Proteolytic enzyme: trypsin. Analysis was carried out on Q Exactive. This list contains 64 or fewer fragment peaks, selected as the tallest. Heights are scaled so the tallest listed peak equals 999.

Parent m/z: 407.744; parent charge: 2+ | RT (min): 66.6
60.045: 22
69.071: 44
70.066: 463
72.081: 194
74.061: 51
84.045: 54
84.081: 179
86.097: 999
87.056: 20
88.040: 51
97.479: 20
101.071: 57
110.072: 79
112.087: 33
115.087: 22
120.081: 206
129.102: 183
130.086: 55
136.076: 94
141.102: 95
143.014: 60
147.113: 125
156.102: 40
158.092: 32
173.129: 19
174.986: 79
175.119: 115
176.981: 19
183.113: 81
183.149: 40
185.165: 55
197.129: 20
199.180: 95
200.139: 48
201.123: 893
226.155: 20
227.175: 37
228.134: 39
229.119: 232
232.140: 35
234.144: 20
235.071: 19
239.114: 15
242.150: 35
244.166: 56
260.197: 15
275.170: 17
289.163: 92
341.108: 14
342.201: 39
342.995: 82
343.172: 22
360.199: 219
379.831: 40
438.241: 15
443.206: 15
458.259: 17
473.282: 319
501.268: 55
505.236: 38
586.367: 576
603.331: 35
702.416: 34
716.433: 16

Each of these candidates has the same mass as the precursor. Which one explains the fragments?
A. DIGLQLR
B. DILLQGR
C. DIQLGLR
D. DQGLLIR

(B)
Matches among the b and y ions: 3 for A, 7 for B, 3 for C and 1 for D.

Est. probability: 95%
Fragment annotation: 175.12 -> y1 +R, 232.14 -> y2 +G, 360.20 -> y3 +Q, 473.28 -> y4 +L, 586.37 -> y5 +L, 229.12 -> b2 +DI, 342.20 -> b3 +L, 158.09 -> y1-NH3, 343.17 -> y3-NH3, 88.04 -> a1, 201.12 -> a2, 199.18 -> int(IL-CO), 227.18 -> int(IL), 242.15 -> int(LQ), 84.05 -> imm Q-NH3, 86.10 -> imm L/I, 101.07 -> imm Q, 112.09 -> imm R-NH3